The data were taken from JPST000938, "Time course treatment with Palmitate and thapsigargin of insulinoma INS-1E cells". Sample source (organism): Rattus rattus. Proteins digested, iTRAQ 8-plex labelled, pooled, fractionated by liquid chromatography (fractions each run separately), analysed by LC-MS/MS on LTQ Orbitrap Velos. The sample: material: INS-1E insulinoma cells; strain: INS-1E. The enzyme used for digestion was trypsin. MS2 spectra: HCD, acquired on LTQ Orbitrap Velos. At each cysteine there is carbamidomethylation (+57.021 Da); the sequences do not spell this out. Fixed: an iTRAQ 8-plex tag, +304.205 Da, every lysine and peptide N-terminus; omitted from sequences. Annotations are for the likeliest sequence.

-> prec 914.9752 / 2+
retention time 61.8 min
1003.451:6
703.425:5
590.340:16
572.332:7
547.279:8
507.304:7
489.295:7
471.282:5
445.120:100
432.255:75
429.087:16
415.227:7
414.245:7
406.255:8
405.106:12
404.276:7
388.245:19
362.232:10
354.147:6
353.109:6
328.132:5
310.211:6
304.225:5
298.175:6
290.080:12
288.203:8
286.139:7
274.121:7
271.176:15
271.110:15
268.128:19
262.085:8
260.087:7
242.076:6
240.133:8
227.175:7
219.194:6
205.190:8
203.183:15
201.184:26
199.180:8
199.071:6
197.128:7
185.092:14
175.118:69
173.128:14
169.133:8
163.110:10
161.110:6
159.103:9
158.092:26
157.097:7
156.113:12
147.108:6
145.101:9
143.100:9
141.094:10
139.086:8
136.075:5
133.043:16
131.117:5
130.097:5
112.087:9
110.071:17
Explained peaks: 175.118 = y1 +R; 288.203 = y2 +L; 432.255 = y4 +GS; 547.279 = y5 +D; 406.255 = b1 +T; 507.304 = b2 +T; 158.092 = y1-17; 271.176 = y2-17; 414.245 = y4-18; 415.227 = y4-17; 489.295 = b2-18; 590.340 = b3-64; 703.425 = b4-64; 242.076 = DGS-18 internal; 260.087 = DGS internal; 405.106 = CED internal; 112.087 = imm(R-17); 133.043 = imm(C(cam))
Peptide matches:
1) TTM[+15.9949]ILLCEDGSLR: 0.99
Calculated mass: 1827.9377 Da | Precursor error: -1.0 ppm | Bond coverage: 6 of 12 | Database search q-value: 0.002 | Neutral mass: 1827.936 Da | Order taken from the database: M3-E8, G10-S11